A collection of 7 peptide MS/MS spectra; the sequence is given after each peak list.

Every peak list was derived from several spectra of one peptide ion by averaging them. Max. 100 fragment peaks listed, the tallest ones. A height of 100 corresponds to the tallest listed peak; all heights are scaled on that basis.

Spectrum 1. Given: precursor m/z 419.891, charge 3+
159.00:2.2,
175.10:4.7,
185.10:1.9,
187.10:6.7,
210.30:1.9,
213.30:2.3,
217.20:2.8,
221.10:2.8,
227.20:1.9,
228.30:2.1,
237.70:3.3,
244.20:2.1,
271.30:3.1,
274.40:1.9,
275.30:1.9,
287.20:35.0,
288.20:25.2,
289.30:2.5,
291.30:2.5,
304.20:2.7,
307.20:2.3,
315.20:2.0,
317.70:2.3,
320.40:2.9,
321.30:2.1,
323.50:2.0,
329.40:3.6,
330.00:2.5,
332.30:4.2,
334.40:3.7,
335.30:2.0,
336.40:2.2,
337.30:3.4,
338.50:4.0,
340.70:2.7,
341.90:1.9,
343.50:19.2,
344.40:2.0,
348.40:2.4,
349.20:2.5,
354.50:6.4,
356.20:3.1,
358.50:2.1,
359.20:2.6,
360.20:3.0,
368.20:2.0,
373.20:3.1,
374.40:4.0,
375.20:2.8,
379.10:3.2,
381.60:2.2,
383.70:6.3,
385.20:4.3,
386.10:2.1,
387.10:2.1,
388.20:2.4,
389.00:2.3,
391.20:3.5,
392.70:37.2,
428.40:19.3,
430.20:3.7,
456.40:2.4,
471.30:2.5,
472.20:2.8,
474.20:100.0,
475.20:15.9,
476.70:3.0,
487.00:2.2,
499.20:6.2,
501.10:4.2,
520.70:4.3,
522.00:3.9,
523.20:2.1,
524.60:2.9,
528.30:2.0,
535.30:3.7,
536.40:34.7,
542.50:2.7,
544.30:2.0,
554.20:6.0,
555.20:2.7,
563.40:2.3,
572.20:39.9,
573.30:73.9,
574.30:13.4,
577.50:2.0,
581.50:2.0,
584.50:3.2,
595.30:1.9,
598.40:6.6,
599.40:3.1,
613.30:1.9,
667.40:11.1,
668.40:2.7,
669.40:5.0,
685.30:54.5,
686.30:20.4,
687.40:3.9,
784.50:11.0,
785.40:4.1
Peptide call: GEGWAAIVADLR
Confidence: 0.99
Alternative assignments: none found
Calculated monoisotopic mass: 1256.6513 Da; Species: Escherichia coli; Order taken from the database: G1-E2, G3-W4
Fragment assignments: 175.10 y1 | 288.20 y2 | 474.20 y4 | 573.30 y5 | 536.40 y10²⁺ | 187.10 b2 | 430.20 b4 | 501.10 b5 | 572.20 b6 | 685.30 b7 | 784.50 b8 | 392.70 b8²⁺ | 428.40 b9²⁺ | 343.50 b7²⁺ or y6²⁺ | 475.20 y4 isotope | 574.30 y5 isotope | 785.40 b8 isotope

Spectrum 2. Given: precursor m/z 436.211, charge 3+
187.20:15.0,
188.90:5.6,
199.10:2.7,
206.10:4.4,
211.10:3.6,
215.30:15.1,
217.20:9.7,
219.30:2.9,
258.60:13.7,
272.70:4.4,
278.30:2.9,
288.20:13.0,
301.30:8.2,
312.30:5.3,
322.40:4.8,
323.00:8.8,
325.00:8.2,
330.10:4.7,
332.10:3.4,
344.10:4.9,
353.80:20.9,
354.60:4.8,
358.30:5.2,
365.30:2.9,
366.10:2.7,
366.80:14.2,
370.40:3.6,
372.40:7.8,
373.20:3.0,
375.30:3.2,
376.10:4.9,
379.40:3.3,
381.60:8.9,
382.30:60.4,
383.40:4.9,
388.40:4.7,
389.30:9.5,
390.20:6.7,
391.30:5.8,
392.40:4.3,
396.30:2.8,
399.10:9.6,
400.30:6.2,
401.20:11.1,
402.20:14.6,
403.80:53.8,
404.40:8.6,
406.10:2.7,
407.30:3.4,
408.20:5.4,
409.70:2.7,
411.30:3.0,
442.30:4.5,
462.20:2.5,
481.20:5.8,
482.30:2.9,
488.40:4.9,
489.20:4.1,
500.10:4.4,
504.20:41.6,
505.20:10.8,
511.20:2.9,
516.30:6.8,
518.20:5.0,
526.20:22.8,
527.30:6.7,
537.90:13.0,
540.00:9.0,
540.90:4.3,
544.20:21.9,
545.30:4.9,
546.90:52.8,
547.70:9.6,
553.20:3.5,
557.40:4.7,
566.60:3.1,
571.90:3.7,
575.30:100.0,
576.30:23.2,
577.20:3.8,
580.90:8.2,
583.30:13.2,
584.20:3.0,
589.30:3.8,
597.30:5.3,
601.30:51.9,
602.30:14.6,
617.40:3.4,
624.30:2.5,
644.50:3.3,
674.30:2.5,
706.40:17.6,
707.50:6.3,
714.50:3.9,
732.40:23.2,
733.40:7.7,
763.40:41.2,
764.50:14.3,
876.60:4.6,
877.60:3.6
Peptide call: DVDTLGMADIEK
Confidence: 0.99
Alternative assignments: none found
Calculated monoisotopic mass: 1305.6122 Da; Species: Escherichia coli; Order taken from the database: D1-V2, T4-L5, I10-E11
Fragment assignments: 389.30 y3 | 504.20 y4 | 575.30 y5 | 288.20 y5²⁺ | 706.40 y6 | 353.80 y6²⁺ | 763.40 y7 | 382.30 y7²⁺ | 546.90 y10²⁺ | 330.10 b3 | 544.20 b5 | 601.30 b6 | 301.30 b6²⁺ | 732.40 b7 | 366.80 b7²⁺ | 402.20 b8²⁺ | 580.90 b11²⁺ | 537.90 y10-H2O²⁺ | 526.20 b5-H2O | 583.30 b6-H2O | 187.20 a2 | 505.20 y4 isotope | 527.30 b5-H2O isotope | 545.30 b5 isotope | 576.30 y5 isotope | 584.20 b6-H2O isotope | 602.30 b6 isotope | 707.50 y6 isotope | 733.40 b7 isotope | 764.50 y7 isotope

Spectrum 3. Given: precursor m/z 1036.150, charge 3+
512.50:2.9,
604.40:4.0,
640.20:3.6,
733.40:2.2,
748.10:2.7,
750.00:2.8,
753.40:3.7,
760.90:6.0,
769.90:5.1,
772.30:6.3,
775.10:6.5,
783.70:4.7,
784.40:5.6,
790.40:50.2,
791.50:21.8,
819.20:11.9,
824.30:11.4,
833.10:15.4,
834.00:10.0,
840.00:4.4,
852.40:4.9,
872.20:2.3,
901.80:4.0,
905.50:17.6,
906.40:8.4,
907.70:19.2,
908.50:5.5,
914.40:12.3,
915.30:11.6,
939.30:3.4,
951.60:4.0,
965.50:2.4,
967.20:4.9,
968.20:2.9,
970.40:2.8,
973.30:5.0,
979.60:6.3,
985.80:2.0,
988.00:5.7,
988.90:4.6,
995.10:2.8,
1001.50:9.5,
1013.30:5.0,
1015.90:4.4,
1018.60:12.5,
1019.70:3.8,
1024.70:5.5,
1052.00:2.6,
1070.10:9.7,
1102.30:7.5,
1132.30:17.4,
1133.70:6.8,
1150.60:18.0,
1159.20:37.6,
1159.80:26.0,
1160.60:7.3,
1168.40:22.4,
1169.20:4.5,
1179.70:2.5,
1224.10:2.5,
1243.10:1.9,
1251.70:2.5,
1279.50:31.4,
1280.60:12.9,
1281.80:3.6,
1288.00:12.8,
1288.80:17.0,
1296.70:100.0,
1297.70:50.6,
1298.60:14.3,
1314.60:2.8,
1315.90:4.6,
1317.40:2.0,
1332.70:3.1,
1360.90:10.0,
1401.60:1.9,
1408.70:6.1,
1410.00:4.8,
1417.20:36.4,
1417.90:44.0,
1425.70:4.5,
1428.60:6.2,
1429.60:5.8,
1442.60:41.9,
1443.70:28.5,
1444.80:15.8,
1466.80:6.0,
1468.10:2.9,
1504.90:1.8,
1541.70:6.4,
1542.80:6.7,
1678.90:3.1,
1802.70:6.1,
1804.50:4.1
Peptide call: ATVDKPC[Carbamidomethyl]PVNMTNHVYFNLDGEQSDVR
Confidence: 0.99
Alternative assignments: none found
Calculated monoisotopic mass: 3105.4284 Da; Species: Escherichia coli; Order taken from the database: A1-D4, P6-C7, P8-V9, N10-T12, L19-D20, Q23-D25
Fragment assignments: 604.40 y5 | 733.40 y6 | 790.40 y7 | 1018.60 y9 | 1132.30 y10 | 1279.50 y11 | 1442.60 y12 | 1541.70 y13 | 1678.90 y14 | 840.00 y14²⁺ | 1070.10 y18²⁺ | 1168.40 y20²⁺ | 1296.70 y22²⁺ | 1360.90 y23²⁺ | 907.70 y23³⁺ | 1314.60 b12 | 1428.60 b13 | 833.10 b15²⁺ | 914.40 b16²⁺ | 988.00 b17²⁺ | 1159.20 b20²⁺ | 1417.20 b25²⁺ | 1466.80 b26²⁺ | 1001.50 y9-NH3 | 1425.70 y12-NH3 | 852.40 b8-NH3 | 824.30 b15-H2O²⁺ or b15-NH3²⁺ | 905.50 y8 or b16-H2O²⁺ | 1288.00 y22-H2O²⁺ or y22-NH3²⁺ | 791.50 y7 isotope | 1019.70 y9 isotope | 1280.60 y11 isotope | 1429.60 b13 isotope | 1443.70 y12 isotope | 1542.80 y13 isotope

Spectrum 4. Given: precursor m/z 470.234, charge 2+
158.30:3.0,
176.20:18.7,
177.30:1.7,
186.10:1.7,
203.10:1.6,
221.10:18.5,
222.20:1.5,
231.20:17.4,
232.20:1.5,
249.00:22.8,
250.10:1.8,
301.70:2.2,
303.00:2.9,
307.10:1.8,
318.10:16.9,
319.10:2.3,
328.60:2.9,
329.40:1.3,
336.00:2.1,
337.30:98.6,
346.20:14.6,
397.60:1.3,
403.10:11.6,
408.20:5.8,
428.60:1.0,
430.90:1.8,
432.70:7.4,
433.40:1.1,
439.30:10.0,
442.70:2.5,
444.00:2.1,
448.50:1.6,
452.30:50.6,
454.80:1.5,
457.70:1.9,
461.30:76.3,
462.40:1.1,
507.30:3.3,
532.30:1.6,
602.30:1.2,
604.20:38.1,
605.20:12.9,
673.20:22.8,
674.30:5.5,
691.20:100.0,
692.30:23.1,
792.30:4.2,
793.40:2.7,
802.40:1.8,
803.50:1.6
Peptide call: FTSPVTC[Carbamidomethyl]K
Confidence: 0.99
Alternative assignments: none found
Calculated monoisotopic mass: 938.4532 Da; Species: Escherichia coli; Order taken from the database: T6-K8
Fragment assignments: 408.20 y3 | 507.30 y4 | 604.20 y5 | 691.20 y6 | 346.20 y6²⁺ | 792.30 y7 | 249.00 b2 | 336.00 b3 | 673.20 y6-H2O | 337.30 y6-H2O²⁺ | 231.20 b2-H2O | 318.10 b3-H2O | 221.10 a2 | 461.30 parent-H2O²⁺ | 605.20 y5 isotope | 692.30 y6 isotope

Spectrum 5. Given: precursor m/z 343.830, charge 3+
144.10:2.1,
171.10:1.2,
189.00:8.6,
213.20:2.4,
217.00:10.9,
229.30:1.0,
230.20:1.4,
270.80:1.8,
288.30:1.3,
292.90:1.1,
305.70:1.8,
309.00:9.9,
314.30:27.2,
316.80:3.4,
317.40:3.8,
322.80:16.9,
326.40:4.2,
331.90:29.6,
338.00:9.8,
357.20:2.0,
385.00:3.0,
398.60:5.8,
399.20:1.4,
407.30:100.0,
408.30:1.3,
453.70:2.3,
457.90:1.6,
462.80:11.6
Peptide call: DTWSDHIR
Confidence: 0.99
Alternative assignments: none found
Calculated monoisotopic mass: 1028.4676 Da; Species: Escherichia coli; Order taken from the database: D1-T2, S4-D5, H6-R8
Fragment assignments: 213.20 y3²⁺ | 314.30 y5²⁺ | 217.00 b2 | 189.00 a2 | 407.30 y6²⁺ or y3-H2O | 338.00 parent-H2O³⁺

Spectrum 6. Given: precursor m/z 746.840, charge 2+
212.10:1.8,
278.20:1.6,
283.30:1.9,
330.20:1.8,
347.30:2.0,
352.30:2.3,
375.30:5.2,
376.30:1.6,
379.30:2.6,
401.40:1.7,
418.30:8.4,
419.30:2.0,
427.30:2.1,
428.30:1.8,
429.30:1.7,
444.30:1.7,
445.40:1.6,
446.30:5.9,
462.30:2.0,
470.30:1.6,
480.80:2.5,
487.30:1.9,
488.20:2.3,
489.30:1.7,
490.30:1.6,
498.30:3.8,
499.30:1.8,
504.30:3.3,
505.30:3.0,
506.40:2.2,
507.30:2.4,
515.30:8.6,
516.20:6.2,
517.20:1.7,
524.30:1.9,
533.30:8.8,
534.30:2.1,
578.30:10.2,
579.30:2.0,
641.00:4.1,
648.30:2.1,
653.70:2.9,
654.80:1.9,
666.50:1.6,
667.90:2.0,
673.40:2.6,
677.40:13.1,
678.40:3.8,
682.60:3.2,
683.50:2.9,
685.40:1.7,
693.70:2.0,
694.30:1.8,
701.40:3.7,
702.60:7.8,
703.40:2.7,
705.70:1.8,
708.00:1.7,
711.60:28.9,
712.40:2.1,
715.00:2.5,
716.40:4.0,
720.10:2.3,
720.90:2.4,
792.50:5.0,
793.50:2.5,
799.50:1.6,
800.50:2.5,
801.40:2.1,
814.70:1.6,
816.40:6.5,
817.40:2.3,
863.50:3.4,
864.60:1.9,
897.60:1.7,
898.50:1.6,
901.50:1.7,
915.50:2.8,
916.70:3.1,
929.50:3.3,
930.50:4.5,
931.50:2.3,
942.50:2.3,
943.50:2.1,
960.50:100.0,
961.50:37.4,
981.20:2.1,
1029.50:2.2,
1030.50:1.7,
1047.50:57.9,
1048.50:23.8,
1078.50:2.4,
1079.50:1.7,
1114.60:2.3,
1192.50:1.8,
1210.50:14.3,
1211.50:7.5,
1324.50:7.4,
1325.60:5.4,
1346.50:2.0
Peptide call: APNYSPADVAQCEK
Confidence: 0.99
Alternative assignments: none found
Calculated monoisotopic mass: 1491.6664 Da; Species: Escherichia coli; Order taken from the database: P2-N3, C12-K14
Fragment assignments: 379.30 y3 | 507.30 y4 | 578.30 y5 | 677.40 y6 | 792.50 y7 | 863.50 y8 | 960.50 y9 | 480.80 y9²⁺ | 1047.50 y10 | 1210.50 y11 | 711.60 y13²⁺ | 446.30 b4 | 533.30 b5 | 701.40 b7 | 816.40 b8 | 915.50 b9 | 1114.60 b11 | 942.50 y9-H2O | 1029.50 y10-H2O | 515.30 b5-H2O | 418.30 a4 | 673.40 a7 | 534.30 b5 isotope | 579.30 y5 isotope | 678.40 y6 isotope | 793.50 y7 isotope | 817.40 b8 isotope | 864.60 y8 isotope | 961.50 y9 isotope | 1048.50 y10 isotope | 1211.50 y11 isotope

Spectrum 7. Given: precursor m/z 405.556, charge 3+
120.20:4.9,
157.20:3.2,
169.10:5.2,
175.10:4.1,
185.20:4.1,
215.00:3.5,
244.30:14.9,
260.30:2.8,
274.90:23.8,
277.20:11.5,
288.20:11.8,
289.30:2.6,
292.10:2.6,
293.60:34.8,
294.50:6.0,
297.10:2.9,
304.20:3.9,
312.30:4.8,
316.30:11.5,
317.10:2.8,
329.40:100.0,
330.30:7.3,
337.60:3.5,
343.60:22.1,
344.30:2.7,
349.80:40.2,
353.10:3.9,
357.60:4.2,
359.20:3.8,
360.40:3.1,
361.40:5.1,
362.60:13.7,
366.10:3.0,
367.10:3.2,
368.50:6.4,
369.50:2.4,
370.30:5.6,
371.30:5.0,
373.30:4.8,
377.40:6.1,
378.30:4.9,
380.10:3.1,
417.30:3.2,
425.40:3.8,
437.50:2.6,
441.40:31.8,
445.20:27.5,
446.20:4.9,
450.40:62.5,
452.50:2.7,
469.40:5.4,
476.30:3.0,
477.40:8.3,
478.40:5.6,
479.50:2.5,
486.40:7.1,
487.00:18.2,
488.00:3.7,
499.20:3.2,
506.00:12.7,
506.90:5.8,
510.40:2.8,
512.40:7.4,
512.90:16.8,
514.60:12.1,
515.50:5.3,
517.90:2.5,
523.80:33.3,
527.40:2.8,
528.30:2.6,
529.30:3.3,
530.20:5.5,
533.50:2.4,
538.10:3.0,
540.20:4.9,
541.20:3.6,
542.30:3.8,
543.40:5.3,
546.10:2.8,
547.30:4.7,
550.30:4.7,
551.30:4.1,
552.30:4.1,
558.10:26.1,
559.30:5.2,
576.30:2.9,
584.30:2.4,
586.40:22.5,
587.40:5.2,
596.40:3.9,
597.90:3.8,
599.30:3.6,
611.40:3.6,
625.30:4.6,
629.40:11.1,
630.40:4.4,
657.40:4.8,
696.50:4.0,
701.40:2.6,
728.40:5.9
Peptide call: E[Glu->pyro-Glu]GFELAVSRPK
Confidence: 0.99
Alternative assignments: none found
Calculated monoisotopic mass: 1213.6455 Da; Species: Escherichia coli; Order taken from the database: E1-G2, S8-K11
Fragment assignments: 586.40 y5 | 293.60 y5²⁺ | 657.40 y6 | 329.40 y6²⁺ | 450.40 y8²⁺ | 523.80 y9²⁺ | 349.80 y9³⁺ | 169.10 b2 | 316.30 b3 | 445.20 b4 | 558.10 b5 | 629.40 b6 | 728.40 b7 | 441.40 y8-H2O²⁺ | 477.40 b9-H2O²⁺ | 288.20 a3 | 244.30 y2 or y4²⁺ | 120.20 imm F | 446.20 b4 isotope | 587.40 y5 isotope | 630.40 b6 isotope

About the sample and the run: The sample analysed here came from Escherichia coli. Ion dissociation was performed by CID. Fragment tolerance: 0.5 m/z.